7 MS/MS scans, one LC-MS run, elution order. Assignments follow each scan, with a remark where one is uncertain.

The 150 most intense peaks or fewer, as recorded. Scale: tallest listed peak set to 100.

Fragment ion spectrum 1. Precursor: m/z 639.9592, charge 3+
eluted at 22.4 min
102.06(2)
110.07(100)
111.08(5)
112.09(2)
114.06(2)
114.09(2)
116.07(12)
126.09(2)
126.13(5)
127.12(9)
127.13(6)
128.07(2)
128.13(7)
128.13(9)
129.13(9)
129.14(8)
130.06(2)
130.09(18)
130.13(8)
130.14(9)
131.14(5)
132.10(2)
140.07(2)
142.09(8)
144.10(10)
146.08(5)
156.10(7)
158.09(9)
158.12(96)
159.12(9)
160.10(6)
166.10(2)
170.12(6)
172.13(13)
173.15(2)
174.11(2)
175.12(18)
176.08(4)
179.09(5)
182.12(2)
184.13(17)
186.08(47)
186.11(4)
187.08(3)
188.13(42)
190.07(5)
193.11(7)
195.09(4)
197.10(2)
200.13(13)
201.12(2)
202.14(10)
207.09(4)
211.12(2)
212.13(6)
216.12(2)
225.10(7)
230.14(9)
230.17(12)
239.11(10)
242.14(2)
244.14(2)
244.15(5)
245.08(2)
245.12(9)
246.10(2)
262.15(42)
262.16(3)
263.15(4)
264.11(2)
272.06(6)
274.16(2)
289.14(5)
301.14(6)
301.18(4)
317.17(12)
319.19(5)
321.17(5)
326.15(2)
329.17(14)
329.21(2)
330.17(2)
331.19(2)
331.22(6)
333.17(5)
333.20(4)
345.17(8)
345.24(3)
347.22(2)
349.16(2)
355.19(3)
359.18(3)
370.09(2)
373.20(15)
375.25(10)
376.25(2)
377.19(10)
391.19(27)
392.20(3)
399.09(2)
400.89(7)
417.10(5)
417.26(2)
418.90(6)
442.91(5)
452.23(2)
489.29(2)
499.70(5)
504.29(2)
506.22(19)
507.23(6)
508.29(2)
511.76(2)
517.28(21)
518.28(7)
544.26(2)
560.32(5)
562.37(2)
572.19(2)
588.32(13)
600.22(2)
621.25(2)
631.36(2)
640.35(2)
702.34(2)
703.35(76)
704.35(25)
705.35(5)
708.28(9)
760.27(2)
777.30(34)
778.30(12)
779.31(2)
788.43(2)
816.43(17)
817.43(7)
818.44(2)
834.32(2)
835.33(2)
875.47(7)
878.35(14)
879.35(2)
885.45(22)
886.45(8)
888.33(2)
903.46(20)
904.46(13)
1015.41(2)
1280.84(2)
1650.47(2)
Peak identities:
175.12 → y1 +R
262.15 → y2 +S
391.19 → y3 +E
506.22 → y4 +D
621.25 → y5 +D
708.28 → y6 +S
777.30 → y7 +S[Dehydrated]
878.35 → y8 +T
1015.41 → y9 +H
331.22 → b1 +[TMT6plex]-T
517.28 → b3 +GE
588.32 → b4 +A
703.35 → b5 +D
816.43 → b6 +L
903.46 → b7 +S
158.09 → y1-NH3
244.14 → y2-H2O
245.12 → y2-NH3
760.27 → y7-NH3
885.45 → b7-H2O
511.76 → b8-H2O++
489.29 → a3
788.43 → a6
875.47 → a7
197.10 → int SH-CO
201.12 → int LS
207.09 → int SH-H2O
211.12 → int HT-CO
225.10 → int SH
239.11 → int HT
245.08 → int DE
326.15 → int SHT
102.06 → E immonium
110.07 → H immonium
112.09 → R-NH3 immonium
230.17 → cleaved tag
126.13 → reporter ion
127.12 → reporter ion
127.13 → reporter ion
128.13 → reporter ion
128.13 → reporter ion
129.13 → reporter ion
129.14 → reporter ion
130.13 → reporter ion
130.14 → reporter ion
131.14 → reporter ion
111.08 → H immonium isotope
263.15 → y2 isotope
392.20 → y3 isotope
507.23 → y4 isotope
518.28 → b3 isotope
704.35 → b5 isotope
705.35 → b5 2nd isotope
778.30 → y7 isotope
779.31 → y7 2nd isotope
817.43 → b6 isotope
818.44 → b6 2nd isotope
879.35 → y8 isotope
886.45 → b7-H2O isotope
904.46 → b7 isotope
Best hit: [TMT6plex]-TGEADLSHTS[Dehydrated]SDDESR
Match confidence: 0.75
Runners-up: [TMT6plex]-TGEADLSHTSSD[Dehydrated]DESR (0.10); another sequence or form (0.15)

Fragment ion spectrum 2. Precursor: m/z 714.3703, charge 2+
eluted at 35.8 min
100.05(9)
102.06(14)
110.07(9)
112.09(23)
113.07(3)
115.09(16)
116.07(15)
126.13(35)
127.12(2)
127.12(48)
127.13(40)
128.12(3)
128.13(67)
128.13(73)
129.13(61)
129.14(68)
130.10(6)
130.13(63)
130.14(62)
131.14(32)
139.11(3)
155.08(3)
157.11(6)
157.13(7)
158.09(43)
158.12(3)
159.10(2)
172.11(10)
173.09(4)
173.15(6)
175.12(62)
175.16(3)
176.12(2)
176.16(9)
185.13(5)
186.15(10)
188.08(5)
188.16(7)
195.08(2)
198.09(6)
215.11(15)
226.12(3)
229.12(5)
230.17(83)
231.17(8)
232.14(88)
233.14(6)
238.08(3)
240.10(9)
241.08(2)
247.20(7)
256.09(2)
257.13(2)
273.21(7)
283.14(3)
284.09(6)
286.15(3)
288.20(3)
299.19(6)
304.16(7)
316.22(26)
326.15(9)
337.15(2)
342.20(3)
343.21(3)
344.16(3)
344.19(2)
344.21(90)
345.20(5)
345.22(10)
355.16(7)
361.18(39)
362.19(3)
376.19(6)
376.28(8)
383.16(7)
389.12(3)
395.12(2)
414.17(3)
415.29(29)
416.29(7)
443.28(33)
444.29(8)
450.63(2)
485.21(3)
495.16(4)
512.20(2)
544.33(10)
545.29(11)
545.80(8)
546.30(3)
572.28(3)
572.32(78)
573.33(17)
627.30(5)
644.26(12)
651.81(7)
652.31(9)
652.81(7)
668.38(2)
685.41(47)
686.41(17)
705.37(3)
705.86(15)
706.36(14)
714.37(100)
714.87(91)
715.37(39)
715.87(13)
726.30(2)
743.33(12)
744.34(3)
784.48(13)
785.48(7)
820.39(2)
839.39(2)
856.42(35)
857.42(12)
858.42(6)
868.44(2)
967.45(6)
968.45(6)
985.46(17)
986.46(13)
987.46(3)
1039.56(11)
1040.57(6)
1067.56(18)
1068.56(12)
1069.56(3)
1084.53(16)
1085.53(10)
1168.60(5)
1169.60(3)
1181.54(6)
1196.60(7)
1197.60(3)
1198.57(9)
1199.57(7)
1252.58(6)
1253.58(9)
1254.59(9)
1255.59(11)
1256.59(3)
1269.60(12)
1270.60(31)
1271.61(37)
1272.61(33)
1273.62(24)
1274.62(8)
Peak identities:
175.12 → y1 +R
232.14 → y2 +G
361.18 → y3 +E
644.26 → y6 +D[Dehydrated]GE
743.33 → y7 +V
856.42 → y8 +L
985.46 → y9 +E
1084.53 → y10 +V
344.21 → b1 +[TMT6plex]-N
443.28 → b2 +V
572.32 → b3 +E
685.41 → b4 +L
784.48 → b5 +V
1067.56 → b8 +D[Dehydrated]GE
1196.60 → b9 +E
157.11 → y1-H2O
158.09 → y1-NH3
215.11 → y2-NH3
344.16 → y3-NH3
726.30 → y7-NH3
839.39 → y8-NH3
967.45 → y9-H2O
668.38 → b4-NH3
316.22 → a1
415.29 → a2
544.33 → a3
1039.56 → a8
1168.60 → a9
705.37 → precursor-H2O++
705.86 → precursor-NH3++
714.37 → precursor++
229.12 → int VE
284.09 → int D[Dehydrated]GE
342.20 → int VEL
383.16 → int VD[Dehydrated]GE
102.06 → E immonium
112.09 → R-NH3 immonium
230.17 → cleaved tag
126.13 → reporter ion
127.12 → reporter ion
127.12 → reporter ion
127.13 → reporter ion
128.12 → reporter ion
128.13 → reporter ion
128.13 → reporter ion
129.13 → reporter ion
129.14 → reporter ion
130.13 → reporter ion
130.14 → reporter ion
131.14 → reporter ion
159.10 → y1-NH3 isotope
176.12 → y1 isotope
231.17 → cleaved tag isotope
233.14 → y2 isotope
345.22 → b1 isotope
362.19 → y3 isotope
416.29 → a2 isotope
444.29 → b2 isotope
573.33 → b3 isotope
686.41 → b4 isotope
706.36 → precursor-NH3++ isotope
714.87 → precursor++ isotope
715.37 → precursor++ 2nd isotope
715.87 → precursor++ 3rd isotope
744.34 → y7 isotope
785.48 → b5 isotope
857.42 → y8 isotope
858.42 → y8 2nd isotope
968.45 → y9-H2O isotope
986.46 → y9 isotope
987.46 → y9 2nd isotope
1040.57 → a8 isotope
1068.56 → b8 isotope
1069.56 → b8 2nd isotope
1085.53 → y10 isotope
1169.60 → a9 isotope
1197.60 → b9 isotope
Best hit: [TMT6plex]-NVELVD[Dehydrated]GEEGR
Match confidence: 0.65
Runners-up: [TMT6plex]-NVELVDGE[Dehydrated]EGR (0.25); another sequence or form (0.10)

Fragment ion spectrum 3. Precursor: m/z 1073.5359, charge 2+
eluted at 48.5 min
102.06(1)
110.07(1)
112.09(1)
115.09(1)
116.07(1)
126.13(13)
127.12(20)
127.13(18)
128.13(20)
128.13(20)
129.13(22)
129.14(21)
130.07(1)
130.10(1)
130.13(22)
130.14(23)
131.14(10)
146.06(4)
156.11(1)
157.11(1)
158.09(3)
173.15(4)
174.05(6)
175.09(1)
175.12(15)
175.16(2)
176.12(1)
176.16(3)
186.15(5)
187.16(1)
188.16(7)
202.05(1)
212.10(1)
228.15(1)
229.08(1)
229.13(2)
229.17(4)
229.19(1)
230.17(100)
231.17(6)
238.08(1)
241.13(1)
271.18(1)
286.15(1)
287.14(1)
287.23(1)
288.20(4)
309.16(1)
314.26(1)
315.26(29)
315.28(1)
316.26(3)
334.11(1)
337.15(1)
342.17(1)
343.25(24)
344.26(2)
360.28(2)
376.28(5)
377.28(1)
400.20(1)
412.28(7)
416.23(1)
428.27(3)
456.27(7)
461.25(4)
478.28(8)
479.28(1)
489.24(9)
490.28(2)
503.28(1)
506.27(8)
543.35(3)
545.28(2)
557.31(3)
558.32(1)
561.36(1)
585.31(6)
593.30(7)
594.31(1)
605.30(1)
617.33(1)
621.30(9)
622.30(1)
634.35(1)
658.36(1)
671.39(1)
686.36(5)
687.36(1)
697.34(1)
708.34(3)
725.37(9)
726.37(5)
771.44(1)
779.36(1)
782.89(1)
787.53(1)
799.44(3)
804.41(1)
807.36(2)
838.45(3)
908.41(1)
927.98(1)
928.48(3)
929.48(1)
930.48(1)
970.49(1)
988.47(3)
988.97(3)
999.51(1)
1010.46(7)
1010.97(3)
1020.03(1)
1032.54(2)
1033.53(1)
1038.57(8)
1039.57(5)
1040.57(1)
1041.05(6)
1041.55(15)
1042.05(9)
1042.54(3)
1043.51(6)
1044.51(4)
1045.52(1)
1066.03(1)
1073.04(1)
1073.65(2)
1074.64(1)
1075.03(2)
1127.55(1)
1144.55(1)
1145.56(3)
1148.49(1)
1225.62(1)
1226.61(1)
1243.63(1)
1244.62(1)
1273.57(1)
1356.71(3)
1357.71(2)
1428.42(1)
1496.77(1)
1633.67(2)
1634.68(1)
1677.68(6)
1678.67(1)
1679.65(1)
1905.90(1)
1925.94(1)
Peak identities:
175.12 → y1 +R
545.28 → y4 +QNQ
456.27 → b2 +[TMT6plex]-PE
585.31 → b3 +E
686.36 → b4 +T
799.44 → b5 +L
928.48 → b6 +E
1043.51 → b7 +D
1144.55 → b8 +T
1243.63 → b9 +V
1356.71 → b10 +L
157.11 → y1-H2O
158.09 → y1-NH3
286.15 → y2-NH3
400.20 → y3-NH3
725.37 → y6-CH4SO
838.45 → y7-CH4SO
1038.57 → y9-CH4SO
1496.77 → y13-CH4SO
1225.62 → b9-H2O
428.27 → a2
557.31 → a3
658.36 → a4
771.44 → a5
1073.04 → precursor++
102.06 → E immonium
112.09 → R-NH3 immonium
230.17 → cleaved tag
126.13 → reporter ion
127.12 → reporter ion
127.13 → reporter ion
128.13 → reporter ion
128.13 → reporter ion
129.13 → reporter ion
129.14 → reporter ion
130.13 → reporter ion
130.14 → reporter ion
131.14 → reporter ion
176.12 → y1 isotope
231.17 → cleaved tag isotope
558.32 → a3 isotope
687.36 → b4 isotope
726.37 → y6-CH4SO isotope
929.48 → b6 isotope
930.48 → b6 2nd isotope
1039.57 → y9-CH4SO isotope
1044.51 → b7 isotope
1045.52 → b7 2nd isotope
1145.56 → b8 isotope
1357.71 → b10 isotope
Best hit: [TMT6plex]-PEETLEDTVLPM[Oxidation]QNQR picked at isotope +1
Match confidence: 0.85
Runners-up: [TMT6plex]-PEETLEDTVLP[Oxidation]MQNQR picked at isotope +1 (0.05)
Explained intensity: 59%; Bonds covered: 11 of 15; Stretches of unproven order: P1-E2, P11-M12, Q13-Q15

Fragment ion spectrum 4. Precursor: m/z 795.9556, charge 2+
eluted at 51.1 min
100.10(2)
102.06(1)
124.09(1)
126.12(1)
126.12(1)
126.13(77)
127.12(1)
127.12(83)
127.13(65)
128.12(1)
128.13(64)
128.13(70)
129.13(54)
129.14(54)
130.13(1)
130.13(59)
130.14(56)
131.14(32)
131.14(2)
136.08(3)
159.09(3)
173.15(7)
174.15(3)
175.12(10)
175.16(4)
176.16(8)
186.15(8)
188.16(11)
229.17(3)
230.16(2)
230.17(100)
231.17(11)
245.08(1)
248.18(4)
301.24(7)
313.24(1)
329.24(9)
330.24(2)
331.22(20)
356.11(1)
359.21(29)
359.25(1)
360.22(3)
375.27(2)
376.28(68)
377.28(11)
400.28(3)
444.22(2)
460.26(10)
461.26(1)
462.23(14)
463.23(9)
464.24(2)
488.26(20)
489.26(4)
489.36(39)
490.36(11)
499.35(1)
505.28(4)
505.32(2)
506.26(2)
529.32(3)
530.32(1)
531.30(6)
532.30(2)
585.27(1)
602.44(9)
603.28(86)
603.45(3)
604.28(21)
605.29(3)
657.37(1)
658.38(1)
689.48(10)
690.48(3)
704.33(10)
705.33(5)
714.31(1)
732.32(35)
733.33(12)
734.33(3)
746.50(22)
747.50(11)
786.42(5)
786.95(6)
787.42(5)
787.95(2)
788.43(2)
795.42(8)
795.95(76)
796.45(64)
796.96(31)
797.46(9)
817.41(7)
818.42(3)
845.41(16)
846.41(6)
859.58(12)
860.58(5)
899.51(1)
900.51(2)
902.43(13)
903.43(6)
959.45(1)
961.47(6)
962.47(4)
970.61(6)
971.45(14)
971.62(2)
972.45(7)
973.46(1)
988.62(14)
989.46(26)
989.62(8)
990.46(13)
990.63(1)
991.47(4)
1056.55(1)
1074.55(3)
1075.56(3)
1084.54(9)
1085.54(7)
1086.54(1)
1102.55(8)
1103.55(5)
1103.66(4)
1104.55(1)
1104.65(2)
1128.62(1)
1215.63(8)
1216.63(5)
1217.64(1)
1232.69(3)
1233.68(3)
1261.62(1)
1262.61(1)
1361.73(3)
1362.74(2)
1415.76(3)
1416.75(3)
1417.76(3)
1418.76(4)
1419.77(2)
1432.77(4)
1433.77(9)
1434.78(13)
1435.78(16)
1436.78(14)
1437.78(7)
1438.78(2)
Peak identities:
376.28 → y1 +K[TMT6plex]
489.36 → y2 +L
602.44 → y3 +I
689.48 → y4 +S
746.50 → y5 +G
859.58 → y6 +L
988.62 → y7 +E
1103.66 → y8 +D
1232.69 → y9 +E
359.21 → b1 +[TMT6plex]-E
488.26 → b2 +E
603.28 → b3 +D
732.32 → b4 +E
845.41 → b5 +L
902.43 → b6 +G
989.46 → b7 +S
1102.55 → b8 +I
1215.63 → b9 +L
359.25 → y1-NH3
970.61 → y7-H2O
585.27 → b3-H2O
714.31 → b4-H2O
971.45 → b7-H2O
1084.54 → b8-H2O
331.22 → a1
460.26 → a2
704.33 → a4
817.41 → a5
961.47 → a7
1074.55 → a8
786.95 → precursor-H2O++
795.95 → precursor++
245.08 → int ED
102.06 → E immonium
230.17 → cleaved tag
126.12 → reporter ion
126.12 → reporter ion
126.13 → reporter ion
127.12 → reporter ion
127.12 → reporter ion
127.13 → reporter ion
128.12 → reporter ion
128.13 → reporter ion
128.13 → reporter ion
129.13 → reporter ion
129.14 → reporter ion
130.13 → reporter ion
130.13 → reporter ion
130.14 → reporter ion
131.14 → reporter ion
131.14 → reporter ion
231.17 → cleaved tag isotope
360.22 → b1 isotope
377.28 → y1 isotope
461.26 → a2 isotope
489.26 → b2 isotope
490.36 → y2 isotope
603.45 → y3 isotope
604.28 → b3 isotope
605.29 → b3 2nd isotope
690.48 → y4 isotope
705.33 → a4 isotope
733.33 → b4 isotope
734.33 → b4 2nd isotope
747.50 → y5 isotope
796.45 → precursor++ isotope
796.96 → precursor++ 2nd isotope
797.46 → precursor++ 3rd isotope
818.42 → a5 isotope
846.41 → b5 isotope
860.58 → y6 isotope
903.43 → b6 isotope
962.47 → a7 isotope
971.62 → y7-H2O isotope
972.45 → b7-H2O isotope
973.46 → b7-H2O 2nd isotope
989.62 → y7 isotope
990.46 → b7 isotope
990.63 → y7 2nd isotope
991.47 → b7 2nd isotope
1075.56 → a8 isotope
1085.54 → b8-H2O isotope
1086.54 → b8-H2O 2nd isotope
1103.55 → b8 isotope
1104.55 → b8 2nd isotope
1104.65 → y8 isotope
1216.63 → b9 isotope
1217.64 → b9 2nd isotope
Best hit: [TMT6plex]-EEDELGSILK[TMT6plex]
Match confidence: 0.99
Runners-up: none close
Explained intensity: 86%; Bonds covered: 9 of 9; Peptide ends: one end was not made by the enzyme; Stretches of unproven order: none

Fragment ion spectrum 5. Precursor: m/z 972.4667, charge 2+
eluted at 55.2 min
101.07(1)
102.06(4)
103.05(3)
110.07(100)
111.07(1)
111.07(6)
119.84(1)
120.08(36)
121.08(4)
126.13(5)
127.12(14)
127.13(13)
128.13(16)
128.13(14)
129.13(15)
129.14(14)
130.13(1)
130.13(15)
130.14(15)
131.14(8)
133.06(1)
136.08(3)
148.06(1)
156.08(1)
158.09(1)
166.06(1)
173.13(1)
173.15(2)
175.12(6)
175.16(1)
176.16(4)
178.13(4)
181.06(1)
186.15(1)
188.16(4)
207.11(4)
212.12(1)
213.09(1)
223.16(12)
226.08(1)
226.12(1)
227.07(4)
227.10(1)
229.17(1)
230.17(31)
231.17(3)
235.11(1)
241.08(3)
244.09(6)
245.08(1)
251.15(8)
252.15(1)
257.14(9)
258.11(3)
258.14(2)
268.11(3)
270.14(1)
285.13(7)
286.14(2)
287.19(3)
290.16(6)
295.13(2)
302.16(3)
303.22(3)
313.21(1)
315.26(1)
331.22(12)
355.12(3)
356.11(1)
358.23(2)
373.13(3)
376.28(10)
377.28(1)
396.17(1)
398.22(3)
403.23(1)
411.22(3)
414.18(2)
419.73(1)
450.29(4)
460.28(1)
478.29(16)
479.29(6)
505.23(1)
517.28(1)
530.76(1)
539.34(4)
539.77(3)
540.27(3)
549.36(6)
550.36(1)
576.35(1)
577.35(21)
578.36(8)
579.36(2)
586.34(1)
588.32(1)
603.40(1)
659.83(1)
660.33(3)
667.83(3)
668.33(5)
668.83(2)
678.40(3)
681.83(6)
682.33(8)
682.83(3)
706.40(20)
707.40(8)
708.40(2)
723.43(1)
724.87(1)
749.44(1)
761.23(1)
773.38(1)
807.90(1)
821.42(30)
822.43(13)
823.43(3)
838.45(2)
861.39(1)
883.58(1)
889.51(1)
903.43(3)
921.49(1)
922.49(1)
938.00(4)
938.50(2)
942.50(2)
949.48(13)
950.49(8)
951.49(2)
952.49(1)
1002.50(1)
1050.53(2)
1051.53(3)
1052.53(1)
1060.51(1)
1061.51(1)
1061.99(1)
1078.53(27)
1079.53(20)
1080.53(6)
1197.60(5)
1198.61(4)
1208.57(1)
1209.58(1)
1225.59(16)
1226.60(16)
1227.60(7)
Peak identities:
148.06 → y1 +E
295.13 → y2 +F
331.22 → b1 +[TMT6plex]-T
478.29 → b2 +F
577.35 → b3 +V
706.40 → b4 +E
821.42 → b5 +D
949.48 → b6 +Q
1078.53 → b7 +E
1225.59 → b8 +F
681.83 → b9++ +H
460.28 → b2-H2O
1060.51 → b7-H2O
1208.57 → b8-NH3
303.22 → a1
450.29 → a2
549.36 → a3
678.40 → a4
921.49 → a6
1050.53 → a7
1197.60 → a8
207.11 → int SF-CO
223.16 → int HI-CO
227.07 → int ED-H2O
235.11 → int SF
244.09 → int DQ
245.08 → int ED
251.15 → int HI
257.14 → int FH-CO
258.11 → int QE
285.13 → int FH
355.12 → int EDQ-H2O
373.13 → int EDQ
396.17 → int EFH-H2O
398.22 → int FHI
414.18 → int EFH
101.07 → Q immonium
102.06 → E immonium
110.07 → H immonium
120.08 → F immonium
230.17 → cleaved tag
126.13 → reporter ion
127.12 → reporter ion
127.13 → reporter ion
128.13 → reporter ion
128.13 → reporter ion
129.13 → reporter ion
129.14 → reporter ion
130.13 → reporter ion
130.13 → reporter ion
130.14 → reporter ion
131.14 → reporter ion
111.07 → H immonium isotope
121.08 → F immonium isotope
231.17 → cleaved tag isotope
252.15 → int HI isotope
258.14 → int FH-CO isotope
286.14 → int FH isotope
479.29 → b2 isotope
550.36 → a3 isotope
578.36 → b3 isotope
579.36 → b3 2nd isotope
682.33 → b9++ isotope
682.83 → b9++ 2nd isotope
707.40 → b4 isotope
708.40 → b4 2nd isotope
822.43 → b5 isotope
823.43 → b5 2nd isotope
922.49 → a6 isotope
950.49 → b6 isotope
951.49 → b6 2nd isotope
952.49 → b6 3rd isotope
1061.51 → b7-H2O isotope
1079.53 → b7 isotope
1080.53 → b7 2nd isotope
1198.61 → a8 isotope
1209.58 → b8-NH3 isotope
1226.60 → b8 isotope
1227.60 → b8 2nd isotope
Best hit: [TMT6plex]-TFVEDQEFHISSFE
Match confidence: 0.99
Runners-up: none close
Explained intensity: 83%; Bonds covered: 11 of 13; Peptide ends: one end was not made by the enzyme; Stretches of unproven order: I10-S12

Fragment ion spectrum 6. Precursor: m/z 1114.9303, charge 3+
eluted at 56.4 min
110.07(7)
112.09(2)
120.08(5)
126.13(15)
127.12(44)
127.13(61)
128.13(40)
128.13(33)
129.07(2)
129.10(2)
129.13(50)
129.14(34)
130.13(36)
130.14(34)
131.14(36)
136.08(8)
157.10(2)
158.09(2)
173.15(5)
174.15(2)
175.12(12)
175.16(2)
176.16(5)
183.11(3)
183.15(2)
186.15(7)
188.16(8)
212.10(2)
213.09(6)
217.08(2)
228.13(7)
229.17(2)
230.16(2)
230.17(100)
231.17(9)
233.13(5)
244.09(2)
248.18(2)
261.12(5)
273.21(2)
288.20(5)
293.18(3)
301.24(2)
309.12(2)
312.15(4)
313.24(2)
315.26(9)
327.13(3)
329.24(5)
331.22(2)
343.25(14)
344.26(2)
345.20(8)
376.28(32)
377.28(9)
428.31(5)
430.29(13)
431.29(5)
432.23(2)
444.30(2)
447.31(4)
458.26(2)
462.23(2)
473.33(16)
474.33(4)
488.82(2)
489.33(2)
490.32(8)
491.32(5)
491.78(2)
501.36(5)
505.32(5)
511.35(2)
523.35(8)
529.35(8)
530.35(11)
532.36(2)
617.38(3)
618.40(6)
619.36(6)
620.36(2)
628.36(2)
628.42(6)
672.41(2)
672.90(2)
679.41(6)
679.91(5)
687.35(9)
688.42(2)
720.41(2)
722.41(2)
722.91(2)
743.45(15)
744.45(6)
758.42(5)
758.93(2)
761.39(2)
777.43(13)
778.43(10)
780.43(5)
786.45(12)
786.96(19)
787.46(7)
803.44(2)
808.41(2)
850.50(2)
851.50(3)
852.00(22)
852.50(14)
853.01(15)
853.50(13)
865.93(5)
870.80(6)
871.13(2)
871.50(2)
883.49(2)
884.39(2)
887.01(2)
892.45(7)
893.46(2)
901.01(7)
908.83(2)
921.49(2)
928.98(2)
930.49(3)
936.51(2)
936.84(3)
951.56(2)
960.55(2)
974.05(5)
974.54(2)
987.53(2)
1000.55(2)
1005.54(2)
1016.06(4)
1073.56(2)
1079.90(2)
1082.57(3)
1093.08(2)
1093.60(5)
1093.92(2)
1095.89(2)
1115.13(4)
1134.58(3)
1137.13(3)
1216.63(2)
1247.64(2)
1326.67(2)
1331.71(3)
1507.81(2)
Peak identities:
376.28 → y1 +K[TMT6plex]
490.32 → y2 +N
619.36 → y3 +E
720.41 → y4 +T
777.43 → y5 +G
892.45 → y6 +D
1005.54 → y7 +L
1134.58 → y8 +E
343.25 → b1 +[TMT6plex]-L
430.29 → b2 +S
529.35 → b3 +V
628.42 → b4 +V
743.45 → b5 +D
871.50 → b6 +Q
1000.55 → b7 +E
679.41 → b8++ +K[TMT6plex]
786.45 → b10++ +VD
974.05 → b12++ +K[Succinyl]F
987.53 → y7-H2O
511.35 → b3-H2O
315.26 → a1
501.36 → a3
120.08 → F immonium
230.17 → cleaved tag
126.13 → reporter ion
127.12 → reporter ion
127.13 → reporter ion
128.13 → reporter ion
128.13 → reporter ion
129.13 → reporter ion
129.14 → reporter ion
130.13 → reporter ion
130.14 → reporter ion
131.14 → reporter ion
231.17 → cleaved tag isotope
344.26 → b1 isotope
377.28 → y1 isotope
431.29 → b2 isotope
491.32 → y2 isotope
620.36 → y3 isotope
679.91 → b8++ isotope
744.45 → b5 isotope
778.43 → y5 isotope
786.96 → b10++ isotope
787.46 → b10++ 2nd isotope
893.46 → y6 isotope
Best hit: [TMT6plex]-LSVVDQEK[TMT6plex]VDK[Succinyl]FM[Oxidation]IELDGTENK[TMT6plex] picked at isotope +2
Match confidence: 0.90
Runners-up: none close
Explained intensity: 64%; Bonds covered: 18 of 21; Stretches of unproven order: V9-D10, K11-F12, M13-I14

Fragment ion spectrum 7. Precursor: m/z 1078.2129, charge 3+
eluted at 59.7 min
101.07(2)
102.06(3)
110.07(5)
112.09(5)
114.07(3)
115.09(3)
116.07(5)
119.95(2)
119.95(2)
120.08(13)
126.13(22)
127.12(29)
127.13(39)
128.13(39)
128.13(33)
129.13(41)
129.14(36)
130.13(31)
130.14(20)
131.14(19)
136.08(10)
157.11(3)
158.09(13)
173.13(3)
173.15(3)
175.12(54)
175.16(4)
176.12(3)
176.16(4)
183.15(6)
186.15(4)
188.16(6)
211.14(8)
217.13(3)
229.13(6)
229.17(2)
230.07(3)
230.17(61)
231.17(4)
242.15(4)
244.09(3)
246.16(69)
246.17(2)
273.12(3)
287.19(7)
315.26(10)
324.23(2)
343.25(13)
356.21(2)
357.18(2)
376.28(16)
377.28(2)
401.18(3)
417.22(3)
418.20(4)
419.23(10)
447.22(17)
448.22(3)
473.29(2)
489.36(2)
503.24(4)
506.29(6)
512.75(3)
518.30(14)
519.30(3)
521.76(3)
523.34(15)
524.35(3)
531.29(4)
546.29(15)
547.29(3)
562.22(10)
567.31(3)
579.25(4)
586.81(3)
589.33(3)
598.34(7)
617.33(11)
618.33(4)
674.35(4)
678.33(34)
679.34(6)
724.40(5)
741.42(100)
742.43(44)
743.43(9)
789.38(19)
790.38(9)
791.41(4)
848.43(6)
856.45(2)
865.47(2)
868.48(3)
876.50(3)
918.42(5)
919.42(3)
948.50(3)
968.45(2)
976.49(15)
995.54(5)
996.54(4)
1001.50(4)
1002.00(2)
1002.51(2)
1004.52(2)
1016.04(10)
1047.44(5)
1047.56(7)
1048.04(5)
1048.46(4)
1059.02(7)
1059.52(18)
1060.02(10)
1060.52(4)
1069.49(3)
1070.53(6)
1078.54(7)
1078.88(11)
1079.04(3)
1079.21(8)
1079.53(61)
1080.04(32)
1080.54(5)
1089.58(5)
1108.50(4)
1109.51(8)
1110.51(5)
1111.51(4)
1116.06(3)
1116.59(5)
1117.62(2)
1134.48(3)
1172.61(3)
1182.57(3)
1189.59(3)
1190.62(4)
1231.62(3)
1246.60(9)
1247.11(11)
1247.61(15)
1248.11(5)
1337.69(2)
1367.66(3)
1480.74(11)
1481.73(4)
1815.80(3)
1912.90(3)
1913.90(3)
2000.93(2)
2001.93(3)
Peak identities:
175.12 → y1 +R
418.20 → y3 +QD
531.29 → y4 +I
741.42 → y6 +PI
856.45 → y7 +D
1231.62 → y10 +DLF
868.48 → y12++ +FK[TMT6plex]
287.19 → b1 +[TMT6plex]-G
447.22 → b2 +C[Carbamidomethyl]
546.29 → b3 +V
617.33 → b4 +A
674.35 → b5 +G
789.38 → b6 +D
918.42 → b7 +E
1134.48 → b9 +ES
1001.50 → b14++
1059.02 → b15++ +D
1246.60 → b18++ +LFD
157.11 → y1-H2O
158.09 → y1-NH3
273.12 → y2-NH3
401.18 → y3-NH3
724.40 → y6-NH3
419.23 → a2
518.30 → a3
589.33 → a4
183.15 → int PI-CO
211.14 → int PI
242.15 → int IQ
244.09 → int QD
324.23 → int PII
357.18 → int IQD
473.29 → int K[TMT6plex]D
567.31 → int PIIQD
101.07 → Q immonium
102.06 → E immonium
112.09 → R-NH3 immonium
120.08 → F immonium
136.08 → Y immonium
230.17 → cleaved tag
126.13 → reporter ion
127.12 → reporter ion
127.13 → reporter ion
128.13 → reporter ion
128.13 → reporter ion
129.13 → reporter ion
129.14 → reporter ion
130.13 → reporter ion
130.14 → reporter ion
131.14 → reporter ion
176.12 → y1 isotope
231.17 → cleaved tag isotope
448.22 → b2 isotope
519.30 → a3 isotope
547.29 → b3 isotope
618.33 → b4 isotope
742.43 → y6 isotope
743.43 → y6 2nd isotope
790.38 → b6 isotope
919.42 → b7 isotope
1002.00 → b14++ isotope
1002.51 → b14++ 2nd isotope
1059.52 → b15++ isotope
1060.02 → b15++ 2nd isotope
1060.52 → b15++ 3rd isotope
1247.11 → b18++ isotope
1247.61 → b18++ 2nd isotope
1248.11 → b18++ 3rd isotope
Best hit: [TMT6plex]-GC[Carbamidomethyl]VAGDEESYTVFK[TMT6plex]DLFDPIIQDR
Match confidence: 0.99
Runners-up: none close
Explained intensity: 62%; Bonds covered: 16 of 23; Peptide ends: one end was not made by the enzyme; Stretches of unproven order: E8-S9, Y10-V12, F13-K14, L16-F17, P19-I20, Q22-D23

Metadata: Source organism: Mus musculus. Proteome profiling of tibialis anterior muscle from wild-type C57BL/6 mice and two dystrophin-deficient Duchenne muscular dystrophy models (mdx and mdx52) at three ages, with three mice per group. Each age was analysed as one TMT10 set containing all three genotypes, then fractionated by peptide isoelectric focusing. Sample conditions: strain: C57BL/6 background; material: tibialis anterior muscle; health: mixed: healthy and Duchenne muscular dystrophy models; time: 16 weeks of age; multiplexed genotypes: wild type, mdx, mdx52 (3 mice each); fraction: IEF fraction 15. The proteins were cleaved with trypsin. Instrument used: Q Exactive. Fragmentation used: HCD.